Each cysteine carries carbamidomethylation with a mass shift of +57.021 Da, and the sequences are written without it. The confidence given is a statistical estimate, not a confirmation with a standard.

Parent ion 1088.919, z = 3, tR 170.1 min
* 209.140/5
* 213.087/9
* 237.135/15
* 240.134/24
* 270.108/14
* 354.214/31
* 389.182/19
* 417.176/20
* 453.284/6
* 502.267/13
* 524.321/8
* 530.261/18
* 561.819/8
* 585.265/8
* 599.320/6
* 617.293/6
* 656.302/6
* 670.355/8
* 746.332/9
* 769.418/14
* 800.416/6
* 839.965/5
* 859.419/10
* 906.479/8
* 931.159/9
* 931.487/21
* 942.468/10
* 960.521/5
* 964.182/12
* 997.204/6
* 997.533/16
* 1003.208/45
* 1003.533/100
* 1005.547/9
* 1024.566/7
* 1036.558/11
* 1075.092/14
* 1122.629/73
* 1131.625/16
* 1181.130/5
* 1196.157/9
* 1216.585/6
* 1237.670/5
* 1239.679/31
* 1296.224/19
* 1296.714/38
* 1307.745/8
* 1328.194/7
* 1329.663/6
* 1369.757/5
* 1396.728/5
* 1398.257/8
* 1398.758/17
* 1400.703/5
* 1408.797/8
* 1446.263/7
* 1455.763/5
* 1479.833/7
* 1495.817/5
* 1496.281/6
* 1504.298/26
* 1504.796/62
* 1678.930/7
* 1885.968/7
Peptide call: ASVPDGFLSELTQQLAQATGKPPQYIAVHVV, confident
Modified residues: none; Matched intensity: 54%; From protein: Macrophage migration inhibitory factor (MIF, P14174); Location: 13-43; Taxon: Homo sapiens; Precursor neutral mass: 3263.735 Da
Ions assigned:
| m/z | ion |
|---|---|
| 240.134 | b3-H2O |
| 270.108 | internal-PDG |
| 354.214 | y3 |
| 389.182 | internal-PQY |
| 417.176 | internal-PDGF |
| 453.284 | y4 |
| 502.267 | internal-PQYI |
| 524.321 | y5 |
| 530.261 | internal-PDGFL |
| 561.819 | y10^2+ |
| 599.320 | internal-PPQYI |
| 617.293 | internal-PDGFLS |
| 656.302 | b7-H2O |
| 670.355 | internal-PPQYIA |
| 839.965 | y16^2+ |
| 1024.566 | y19^2+ |
| 1075.092 | y20^2+ |
| 1122.629 | y10 |
| 1131.625 | y21^2+ |
| 1196.157 | y22^2+ |
| 1239.679 | y23^2+ |
| 1296.224 | y24^2+ |
| 1307.745 | y12 |
| 1369.757 | y25^2+ |
| 1398.257 | y26^2+ |
| 1398.758 | y26^2+ 13C |
| 1408.797 | y13 |
| 1455.763 | y27^2+ |
| 1479.833 | y14 |
| 1504.298 | y28^2+ |
| 1504.796 | y28^2+ 13C |
| 1678.930 | y16 |

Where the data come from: Sample source (organism): Homo sapiens. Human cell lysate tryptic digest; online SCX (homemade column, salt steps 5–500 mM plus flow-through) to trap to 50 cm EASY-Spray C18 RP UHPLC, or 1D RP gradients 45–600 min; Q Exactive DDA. The sample: run type: fraction series; material: cell lysate tryptic digest; method: 2D SCX-RP UHPLC-MS/MS, long gradients; fraction: SCX 50 mM salt step. Ions fragmented via HCD.